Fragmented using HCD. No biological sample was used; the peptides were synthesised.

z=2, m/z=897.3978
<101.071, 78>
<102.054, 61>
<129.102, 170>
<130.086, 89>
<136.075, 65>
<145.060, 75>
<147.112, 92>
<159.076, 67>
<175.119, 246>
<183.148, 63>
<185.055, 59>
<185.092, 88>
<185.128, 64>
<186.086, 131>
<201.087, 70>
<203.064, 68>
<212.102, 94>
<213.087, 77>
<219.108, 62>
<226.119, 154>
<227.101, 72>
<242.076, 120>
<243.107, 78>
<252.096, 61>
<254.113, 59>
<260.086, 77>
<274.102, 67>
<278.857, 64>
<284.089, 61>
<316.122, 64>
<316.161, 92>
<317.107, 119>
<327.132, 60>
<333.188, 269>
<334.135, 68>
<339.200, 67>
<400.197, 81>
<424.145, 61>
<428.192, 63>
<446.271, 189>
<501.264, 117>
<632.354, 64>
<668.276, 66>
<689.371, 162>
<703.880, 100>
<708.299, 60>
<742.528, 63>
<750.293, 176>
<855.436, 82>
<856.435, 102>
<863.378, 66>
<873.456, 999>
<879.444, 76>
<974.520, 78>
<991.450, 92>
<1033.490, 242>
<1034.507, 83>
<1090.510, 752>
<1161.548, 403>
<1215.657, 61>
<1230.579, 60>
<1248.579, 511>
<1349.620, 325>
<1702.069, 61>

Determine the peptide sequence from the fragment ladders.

Taking the precursor at m/z 897.3978 with its charge of 2+, we get a neutral mass of 1792.781 Da.

y series, reading in from the C-terminus, initial value water plus a proton (19.018):
y1 175.119: +156.101 = R
y3 333.188: +158.069 = possibly A + S, or G + T
y4 446.271: +113.083 = L/I
y5 632.354: +186.083 = W
y6 689.371: +57.017 = G
y8 873.456: +184.085 = possibly P + S
y9 1033.490: +160.034 = C(+57.02)
y10 1090.510: +57.020 = G
y11 1161.548: +71.038 = A
y12 1248.579: +87.031 = S
y13 1349.620: +101.041 = T
MH+ - last y ion: 444.17 = residues left unassigned

b series, read from the N-terminus, starting from a proton (1.007):
b2 203.064: +202.057 = possibly D + S
b3 260.086: +57.022 = G
b4 317.107: +57.021 = G

b 317.107 plus y 1349.620 differs from the neutral mass plus two protons by 128.07 = Q

Result: [gap 202.057]GGQTSAGC(+57.02)[gap 184.085]GWL[gap 158.069]R, incomplete where a mass is shown. L = Leu or Ile.

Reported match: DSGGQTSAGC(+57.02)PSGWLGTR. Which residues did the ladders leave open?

202.057 = DS (calculated 202.059)
184.085 = PS (calculated 184.085)
158.069 = GT (calculated 158.069)
Its calculated mass is 1792.780 Da, and the precursor gives 1792.781.

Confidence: 0.99
Annotation: immonium Q (101.071) | int(SG) (145.060) | int(SA) (159.076) | y1 (175.119) | b2-18 (185.055) | int(PS) (185.092) | int(GQ) (186.086) | b2 (203.064) | b3-18 (242.076) | int(GGQ) (243.107) | b3 (260.086) | y3-17 (316.161) | b4 (317.107) | y3 (333.188) | int(PSGW) (428.192) | y4 (446.271) | y5 (632.354) | y6 (689.371) | y8-18 (855.436) | y8-17 (856.435) | y8 (873.456) | y9 (1033.490) | y10 (1090.510) | y11 (1161.548) | y12-18 (1230.579) | y12 (1248.579) | y13 (1349.620)